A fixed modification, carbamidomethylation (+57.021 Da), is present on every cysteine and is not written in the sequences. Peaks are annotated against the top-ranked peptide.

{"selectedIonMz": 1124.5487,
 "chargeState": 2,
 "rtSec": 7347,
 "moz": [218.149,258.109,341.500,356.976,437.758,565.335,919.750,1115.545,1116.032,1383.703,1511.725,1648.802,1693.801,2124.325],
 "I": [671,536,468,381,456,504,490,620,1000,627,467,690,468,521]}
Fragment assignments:
prec-NH3++ 1116.03
y14 1648.80
y2 218.15
prec-H2O++ 1115.55
b3 258.11
y5 565.34
Top hit: EGAITQHEFDQVEAQYLAAK
Estimated probability: 90%
Modifications: none; Elemental formula: C99H150N26O34; Precursor error: +0.9 ppm; Cleavages seen: 4 of 19; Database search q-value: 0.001; Order not shown by the fragments: E1-A3, I4-Q6, H7-Q15, Y16-A18, A19-K20

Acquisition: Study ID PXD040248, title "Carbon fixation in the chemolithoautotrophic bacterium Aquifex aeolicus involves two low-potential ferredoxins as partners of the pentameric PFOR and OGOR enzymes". Taxonomy: Aquifex aeolicus. Experimental condition: strain: VF5; material: cells; medium: SME mineral medium with thiosulfate under H2/CO2; time: late exponential phase; extract: total protein extract (5% SDS), S-Trap digestion. Proteins were cut into peptides with trypsin. Measured on Q Exactive (HCD).